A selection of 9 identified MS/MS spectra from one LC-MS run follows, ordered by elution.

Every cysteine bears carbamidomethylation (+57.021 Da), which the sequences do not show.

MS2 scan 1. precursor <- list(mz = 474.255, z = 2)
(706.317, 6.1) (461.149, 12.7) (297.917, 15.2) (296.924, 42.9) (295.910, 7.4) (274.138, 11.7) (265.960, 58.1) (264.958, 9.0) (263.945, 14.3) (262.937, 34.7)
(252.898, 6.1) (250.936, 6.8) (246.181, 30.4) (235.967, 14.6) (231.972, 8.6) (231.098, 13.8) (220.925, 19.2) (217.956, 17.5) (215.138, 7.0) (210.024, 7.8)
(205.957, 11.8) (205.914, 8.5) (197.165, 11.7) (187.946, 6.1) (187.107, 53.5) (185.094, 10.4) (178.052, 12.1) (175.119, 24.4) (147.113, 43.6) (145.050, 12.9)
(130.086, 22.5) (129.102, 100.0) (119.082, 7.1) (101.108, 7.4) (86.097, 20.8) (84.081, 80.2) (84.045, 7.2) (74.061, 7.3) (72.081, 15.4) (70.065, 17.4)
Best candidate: KITEDDVK - 90%
Stretches of unproven order: K1-I2, T3-D6
Ions assigned: y1 at 147.11, y2 at 246.18, y6 at 706.32, y1-H2O at 129.10, y1-NH3 at 130.09, a1 at 101.11, immonium V at 72.08, immonium T at 74.06, immonium E-H2O at 84.05, immonium K-NH3 at 84.08, immonium L/I at 86.10

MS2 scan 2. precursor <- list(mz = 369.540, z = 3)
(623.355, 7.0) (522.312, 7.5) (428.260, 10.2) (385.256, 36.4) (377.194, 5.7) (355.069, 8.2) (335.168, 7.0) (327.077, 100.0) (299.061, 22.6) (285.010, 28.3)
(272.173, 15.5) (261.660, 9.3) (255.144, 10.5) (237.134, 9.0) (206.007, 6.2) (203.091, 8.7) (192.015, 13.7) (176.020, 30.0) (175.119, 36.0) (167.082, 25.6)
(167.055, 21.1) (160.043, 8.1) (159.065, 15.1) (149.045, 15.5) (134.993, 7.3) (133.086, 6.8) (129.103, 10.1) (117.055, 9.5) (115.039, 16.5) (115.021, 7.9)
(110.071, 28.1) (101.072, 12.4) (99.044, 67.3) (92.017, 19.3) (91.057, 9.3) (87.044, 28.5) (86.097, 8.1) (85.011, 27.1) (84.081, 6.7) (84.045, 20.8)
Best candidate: VHSAVGQGVPR - 90%
Stretches of unproven order: V1-H2, S3-Q7, G8-V9
Ions assigned: y1 at 175.12, y2 at 272.17, y4 at 428.26, b2 at 237.13, y2-NH3 at 255.14, b4-H2O at 377.19, immonium Q-NH3 at 84.05, immonium Q at 101.07, immonium H at 110.07

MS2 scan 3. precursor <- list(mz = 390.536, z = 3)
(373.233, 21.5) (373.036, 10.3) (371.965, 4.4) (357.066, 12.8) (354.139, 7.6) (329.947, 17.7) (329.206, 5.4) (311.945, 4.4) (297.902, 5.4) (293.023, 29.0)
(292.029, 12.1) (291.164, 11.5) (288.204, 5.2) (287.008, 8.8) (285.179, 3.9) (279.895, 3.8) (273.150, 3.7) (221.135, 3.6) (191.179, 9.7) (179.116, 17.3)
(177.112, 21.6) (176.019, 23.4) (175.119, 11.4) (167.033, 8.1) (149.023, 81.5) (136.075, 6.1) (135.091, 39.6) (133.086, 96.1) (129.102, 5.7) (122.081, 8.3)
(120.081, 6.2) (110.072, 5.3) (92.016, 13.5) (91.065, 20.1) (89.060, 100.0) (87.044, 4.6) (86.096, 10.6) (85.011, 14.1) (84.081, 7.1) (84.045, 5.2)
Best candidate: THDIAQSEIR - 90%
Stretches of unproven order: T1-D3, I4-E8
Ions assigned: y1 at 175.12, y2 at 288.20, b3 at 354.14, immonium E-H2O at 84.05, immonium L/I at 86.10, immonium H at 110.07

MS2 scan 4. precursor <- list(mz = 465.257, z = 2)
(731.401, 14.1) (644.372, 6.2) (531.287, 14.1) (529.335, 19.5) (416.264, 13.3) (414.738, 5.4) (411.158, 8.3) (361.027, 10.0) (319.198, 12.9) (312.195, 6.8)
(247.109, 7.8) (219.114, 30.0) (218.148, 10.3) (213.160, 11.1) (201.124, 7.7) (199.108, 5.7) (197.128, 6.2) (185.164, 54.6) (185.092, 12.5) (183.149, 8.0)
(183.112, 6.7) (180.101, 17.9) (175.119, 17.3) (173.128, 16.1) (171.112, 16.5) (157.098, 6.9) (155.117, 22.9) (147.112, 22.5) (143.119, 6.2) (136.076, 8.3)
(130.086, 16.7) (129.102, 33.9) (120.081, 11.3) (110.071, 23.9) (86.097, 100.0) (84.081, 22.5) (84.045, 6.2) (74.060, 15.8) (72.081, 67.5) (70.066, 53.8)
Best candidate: TPSIDLQR - 99%
Stretches of unproven order: L6-Q7
Ions assigned: y1 at 175.12, y3 at 416.26, y4 at 531.29, y5 at 644.37, y6 at 731.40, y7^2 at 414.74, b2 at 199.11, a1 at 74.06, a2 at 171.11, immonium P at 70.07, immonium Q-NH3 at 84.05, immonium L/I at 86.10

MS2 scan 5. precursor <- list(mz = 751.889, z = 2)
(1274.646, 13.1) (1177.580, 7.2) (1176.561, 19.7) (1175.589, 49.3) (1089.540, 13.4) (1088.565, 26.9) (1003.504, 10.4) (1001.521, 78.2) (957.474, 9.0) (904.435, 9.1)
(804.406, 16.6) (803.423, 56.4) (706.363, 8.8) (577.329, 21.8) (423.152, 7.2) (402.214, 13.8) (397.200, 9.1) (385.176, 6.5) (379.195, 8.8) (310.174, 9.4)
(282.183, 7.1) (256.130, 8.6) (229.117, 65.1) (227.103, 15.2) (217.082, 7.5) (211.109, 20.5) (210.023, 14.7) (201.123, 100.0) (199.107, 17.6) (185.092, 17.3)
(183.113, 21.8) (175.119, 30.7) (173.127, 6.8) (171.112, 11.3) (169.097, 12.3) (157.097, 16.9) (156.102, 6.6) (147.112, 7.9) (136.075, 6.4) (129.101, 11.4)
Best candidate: EVVSSPTPESTTLR - 99%
Stretches of unproven order: E1-V2, P6-T7, S10-L13
Ions assigned: y1 at 175.12, y5 at 577.33, y6 at 706.36, y7 at 803.42, y7^2 at 402.21, y9 at 1001.52, y10 at 1088.57, y11 at 1175.59, y12 at 1274.65, b2 at 229.12, b2-H2O at 211.11, b3-H2O at 310.17, a2 at 201.12, internal SP-CO at 157.10, internal PT-CO at 171.11, internal SP at 185.09, internal PT at 199.11, internal ES at 217.08, internal PE at 227.10

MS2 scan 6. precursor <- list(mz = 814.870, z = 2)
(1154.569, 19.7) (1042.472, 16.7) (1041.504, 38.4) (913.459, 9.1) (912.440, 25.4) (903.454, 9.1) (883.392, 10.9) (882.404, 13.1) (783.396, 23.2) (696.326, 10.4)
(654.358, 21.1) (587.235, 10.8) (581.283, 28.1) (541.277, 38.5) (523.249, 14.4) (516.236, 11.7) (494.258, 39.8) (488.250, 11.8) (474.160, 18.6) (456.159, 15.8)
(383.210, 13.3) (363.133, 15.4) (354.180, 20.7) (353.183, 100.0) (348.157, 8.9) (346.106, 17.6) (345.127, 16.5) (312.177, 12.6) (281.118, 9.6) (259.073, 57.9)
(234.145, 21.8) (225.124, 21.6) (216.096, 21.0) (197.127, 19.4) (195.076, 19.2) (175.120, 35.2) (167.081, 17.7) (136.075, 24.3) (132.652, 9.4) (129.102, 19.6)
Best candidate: [Gln->pyro-Glu]-QLQYCASVDSPYSK - 99%
Stretches of unproven order: Q1-L2, C5-A6, S7-V8, P11-Y12, S13-K14
Ions assigned: y2 at 234.15, y4 at 494.26, y5 at 581.28, y6 at 696.33, y8 at 882.40, b2 at 225.12, b3 at 353.18, b4 at 516.24, y1-H2O at 129.10, a2 at 197.13, a4 at 488.25, internal SPY at 348.16, immonium Y at 136.08

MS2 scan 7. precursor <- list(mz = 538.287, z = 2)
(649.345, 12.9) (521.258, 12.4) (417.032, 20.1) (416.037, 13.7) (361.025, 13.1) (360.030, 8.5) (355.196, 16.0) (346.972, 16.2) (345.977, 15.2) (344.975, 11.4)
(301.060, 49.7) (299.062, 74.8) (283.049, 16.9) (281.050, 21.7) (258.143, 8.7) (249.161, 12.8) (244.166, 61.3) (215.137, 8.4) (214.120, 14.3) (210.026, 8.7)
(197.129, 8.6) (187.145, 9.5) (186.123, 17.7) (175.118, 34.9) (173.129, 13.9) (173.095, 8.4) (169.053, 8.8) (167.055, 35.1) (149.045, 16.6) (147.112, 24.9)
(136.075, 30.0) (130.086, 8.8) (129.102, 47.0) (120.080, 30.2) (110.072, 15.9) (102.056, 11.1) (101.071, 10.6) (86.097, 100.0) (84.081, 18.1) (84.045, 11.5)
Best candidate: [Gln->pyro-Glu]-QTTLYLEPK - 90%
Stretches of unproven order: Q1-L4, Y5-E7
Ions assigned: y1 at 147.11, y2 at 244.17, y5 at 649.35, y1-H2O at 129.10, y1-NH3 at 130.09, y3-H2O at 355.20, a1 at 84.05, immonium K-NH3 at 84.08, immonium L/I at 86.10, immonium Q at 101.07, immonium E at 102.06, immonium Y at 136.08

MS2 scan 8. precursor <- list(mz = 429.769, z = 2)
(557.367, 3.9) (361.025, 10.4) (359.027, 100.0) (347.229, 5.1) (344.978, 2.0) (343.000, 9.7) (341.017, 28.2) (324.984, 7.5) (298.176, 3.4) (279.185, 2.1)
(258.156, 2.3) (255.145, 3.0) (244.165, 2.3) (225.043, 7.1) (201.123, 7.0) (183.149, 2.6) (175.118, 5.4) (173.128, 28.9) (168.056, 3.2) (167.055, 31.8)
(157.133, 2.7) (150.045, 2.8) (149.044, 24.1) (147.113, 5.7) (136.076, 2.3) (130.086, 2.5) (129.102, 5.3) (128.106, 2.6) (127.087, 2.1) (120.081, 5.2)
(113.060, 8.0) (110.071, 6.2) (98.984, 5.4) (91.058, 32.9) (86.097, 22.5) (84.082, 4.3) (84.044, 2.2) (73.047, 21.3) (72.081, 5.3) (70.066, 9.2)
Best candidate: SLTPLSLK - 95%
Stretches of unproven order: S1-L2, P4-L5, S6-L7
Ions assigned: y1 at 147.11, y3 at 347.23, y5 at 557.37, y5^2 at 279.19, b2 at 201.12, y1-H2O at 129.10, y1-NH3 at 130.09, a2 at 173.13, immonium P at 70.07, immonium K-NH3 at 84.08, immonium L/I at 86.10

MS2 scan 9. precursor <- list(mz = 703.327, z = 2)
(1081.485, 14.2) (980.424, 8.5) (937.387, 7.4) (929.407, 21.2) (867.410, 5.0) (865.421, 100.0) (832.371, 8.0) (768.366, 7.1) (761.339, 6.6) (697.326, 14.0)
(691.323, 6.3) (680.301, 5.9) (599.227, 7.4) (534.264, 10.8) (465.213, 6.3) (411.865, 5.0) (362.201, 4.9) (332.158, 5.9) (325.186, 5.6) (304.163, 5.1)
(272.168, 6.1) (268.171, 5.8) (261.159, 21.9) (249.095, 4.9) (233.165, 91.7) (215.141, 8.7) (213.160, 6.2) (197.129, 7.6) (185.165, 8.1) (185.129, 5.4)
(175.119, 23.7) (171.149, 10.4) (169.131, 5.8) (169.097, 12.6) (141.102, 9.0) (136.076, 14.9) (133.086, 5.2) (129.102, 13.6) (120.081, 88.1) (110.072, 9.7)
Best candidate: FITDPAYFM[Oxidation]ER - 99%
Stretches of unproven order: F1-I2, Y7-M9
Ions assigned: y1 at 175.12, y2 at 304.16, y5 at 761.34, y6 at 832.37, y7 at 929.41, y7^2 at 465.21, b2 at 261.16, b3 at 362.20, y4-CH4SO at 534.26, y5-CH4SO at 697.33, y6-CH4SO at 768.37, y7-CH4SO at 865.42, a2 at 233.17, internal PA-CO at 141.10, internal PA at 169.10, internal IT-H2O at 197.13, internal IT at 215.14, internal PAY at 332.16, immonium F at 120.08, immonium Y at 136.08

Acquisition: The sample originates from Mus musculus. Experimental condition: material: cerebral cortex; genotype: 14-3-3θ S232A knock-in; sex: male; time: 3 months of age; extract: anti-14-3-3θ immunoprecipitation. The digest was prepared with trypsin. How were the spectra acquired? On LTQ Orbitrap Velos, using HCD.